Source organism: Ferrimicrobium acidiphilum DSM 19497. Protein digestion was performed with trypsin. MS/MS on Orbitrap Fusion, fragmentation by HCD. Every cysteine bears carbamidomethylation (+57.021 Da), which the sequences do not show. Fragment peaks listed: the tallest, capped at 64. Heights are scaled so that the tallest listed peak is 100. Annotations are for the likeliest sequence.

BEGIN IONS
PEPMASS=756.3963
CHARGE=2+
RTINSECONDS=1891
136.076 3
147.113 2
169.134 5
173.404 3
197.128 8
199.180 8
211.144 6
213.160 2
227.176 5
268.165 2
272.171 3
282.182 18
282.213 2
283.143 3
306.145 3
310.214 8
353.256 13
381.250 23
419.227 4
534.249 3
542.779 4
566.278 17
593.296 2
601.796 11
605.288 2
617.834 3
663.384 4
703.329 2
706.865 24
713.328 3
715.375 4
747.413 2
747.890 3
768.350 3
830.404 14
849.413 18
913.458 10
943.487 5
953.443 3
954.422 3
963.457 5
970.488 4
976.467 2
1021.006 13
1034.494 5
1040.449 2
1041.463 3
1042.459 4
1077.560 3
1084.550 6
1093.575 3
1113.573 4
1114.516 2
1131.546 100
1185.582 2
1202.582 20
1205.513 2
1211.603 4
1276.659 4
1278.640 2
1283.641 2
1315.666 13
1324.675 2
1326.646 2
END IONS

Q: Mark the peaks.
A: 147.113 (y1), 419.227 (y4), 534.249 (y5), 605.288 (y6), 849.413 (y8), 963.457 (y9), 1034.494 (y10), 1131.546 (y11), 566.278 (y11^2), 1202.582 (y12), 601.796 (y12^2), 1315.666 (y13), 706.865 (y14^2), 197.128 (b2), 310.214 (b3), 381.250 (b4), 663.384 (b7), 1093.575 (b11), 1278.640 (b13), 1114.516 (y11-NH3), 169.134 (a2), 353.256 (a4), 747.890 (prec-NH3^2), 211.144 (int. PL), 282.182 (int. PLA), 283.143 (int. PAN)

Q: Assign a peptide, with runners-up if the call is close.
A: VPLAPANPFADANSK
Confidence: 0.99
Competing matches: none found

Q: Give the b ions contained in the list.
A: b2, b3, b4, b7, b11 and b13.

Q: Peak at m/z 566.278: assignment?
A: The peak at m/z 566.278 is y11^2: the last 11 residues (PANPFADANSK), charge 2+.

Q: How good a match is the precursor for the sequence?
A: The calculated m/z comes out at 756.3963, for an error of 0.0 ppm.